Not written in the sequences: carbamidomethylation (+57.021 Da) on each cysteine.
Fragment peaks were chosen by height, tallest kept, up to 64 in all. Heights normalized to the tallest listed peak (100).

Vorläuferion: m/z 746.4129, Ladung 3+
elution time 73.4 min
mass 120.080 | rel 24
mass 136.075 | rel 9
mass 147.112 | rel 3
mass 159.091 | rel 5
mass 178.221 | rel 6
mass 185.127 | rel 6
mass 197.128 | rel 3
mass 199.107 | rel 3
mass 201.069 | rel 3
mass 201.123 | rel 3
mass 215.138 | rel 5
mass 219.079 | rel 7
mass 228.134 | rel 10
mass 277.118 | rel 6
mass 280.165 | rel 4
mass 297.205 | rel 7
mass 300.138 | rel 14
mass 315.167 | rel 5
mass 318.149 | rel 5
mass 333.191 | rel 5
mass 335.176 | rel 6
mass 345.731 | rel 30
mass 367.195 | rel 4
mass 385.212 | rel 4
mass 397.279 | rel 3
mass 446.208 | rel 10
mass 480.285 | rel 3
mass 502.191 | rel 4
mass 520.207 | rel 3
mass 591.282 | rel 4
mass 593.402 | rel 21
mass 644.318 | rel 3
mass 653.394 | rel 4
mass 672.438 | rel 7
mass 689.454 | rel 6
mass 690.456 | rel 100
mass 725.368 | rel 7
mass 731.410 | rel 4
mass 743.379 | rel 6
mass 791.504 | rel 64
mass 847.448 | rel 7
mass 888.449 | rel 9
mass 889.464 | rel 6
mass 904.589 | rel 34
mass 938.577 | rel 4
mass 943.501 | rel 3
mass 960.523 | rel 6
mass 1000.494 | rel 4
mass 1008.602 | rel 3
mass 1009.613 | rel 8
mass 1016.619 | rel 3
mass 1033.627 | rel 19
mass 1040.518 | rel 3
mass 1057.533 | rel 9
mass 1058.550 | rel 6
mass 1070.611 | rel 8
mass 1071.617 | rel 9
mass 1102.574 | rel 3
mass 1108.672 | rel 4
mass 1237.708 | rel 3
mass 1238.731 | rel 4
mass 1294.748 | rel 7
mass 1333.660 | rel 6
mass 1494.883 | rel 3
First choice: MSVQPTVSLGGFEITPPVVLR[Label:13C(6)15N(4)] (99%)
Mods: a heavy SILAC label on R21
Calculated mass: 2236.2165 Da
Error: +0.2 ppm
Residues the ladder does not order: M1-S2, P5-T6, S8-L9, P17-V18, V19-L20
Assignments: 120.08 Imm-F, 185.13 y(1), 197.13 int. PV, 199.11 int. PT, 201.07 b(2)-H2O, 201.12 int. TV, 215.14 int. IT, 219.08 b(2), 228.13 int. VQ, 277.12 int. FE, 297.21 y(5)++, 300.14 b(3)-H2O, 315.17 int. SVQ, 318.15 b(3), 345.73 y(6)++, 385.21 int. PTVS, 397.28 y(3), 446.21 b(4), 593.40 y(5), 644.32 b(6), 690.46 y(6), 725.37 b(7)-H2O, 743.38 b(7), 791.50 y(7), 904.59 y(8), 943.50 b(9), 1000.49 b(10), 1016.62 y(9)-NH3, 1033.63 y(9), 1040.52 b(11)-NH3, 1057.53 b(11), 1237.71 y(11), 1294.75 y(12), 1333.66 b(13), 1494.88 y(14)

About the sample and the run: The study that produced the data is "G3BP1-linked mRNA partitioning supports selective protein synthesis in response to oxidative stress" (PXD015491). The biological source of the sample is Homo sapiens. The sample: strain: PC-3; material: cells; extract: streptavidin pull-down of APEX-biotinylated proteins; silac mix: light empty-vector APEX control and heavy APEX-G3BP1. enzyme=trypsin. Spectra were recorded on Orbitrap Fusion Lumos using HCD fragmentation.